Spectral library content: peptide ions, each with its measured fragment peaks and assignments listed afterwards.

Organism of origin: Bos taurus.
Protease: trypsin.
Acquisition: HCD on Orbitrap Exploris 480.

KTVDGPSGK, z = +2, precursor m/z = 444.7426
  110.071 [10]
  126.055 [2]
  129.102 [100] (y1-18)
  130.086 [14] (y1-17)
  136.076 [4]
  141.102 [2]
  147.076 [2]
  147.113 [16] (y1)
  149.045 [6]
  154.050 [2]
  157.097 [2]
  158.092 [2]
  167.055 [4]
  167.081 [2]
  171.076 [5]
  175.119 [10]
  185.092 [4]
  185.128 [2]
  186.087 [2]
  186.123 [2] (y2-18)
  189.087 [10]
  198.123 [2]
  199.107 [3]
  204.134 [5] (y2)
  213.087 [3]
  213.123 [2] (b2-17)
  216.134 [3]
  217.082 [8]
  225.043 [2]
  226.118 [2]
  227.102 [4]
  229.154 [2]
  230.149 [2] (b2)
  240.134 [2]
  242.186 [4]
  244.129 [3]
  251.150 [2]
  258.144 [2]
  260.196 [2]
  276.155 [2]
  280.118 [3]
  291.166 [2] (y3)
  298.096 [2]
  328.113 [2]
  336.660 [2]
  341.018 [7]
  359.028 [28]
  373.207 [7]
  388.219 [4] (y4)
  422.170 [8]
  427.226 [3]
  435.736 [2] (prec-18^2)
  436.229 [4] (prec-17^2)
  559.229 [7]
  560.270 [11] (y6)
  593.774 [2]
  633.285 [2]
  659.335 [14] (y7)
  672.314 [5]
  731.344 [2]
  742.371 [4] (b8)
  752.313 [2]
  760.383 [25] (y8)
  770.370 [3]
Match probability: 0.99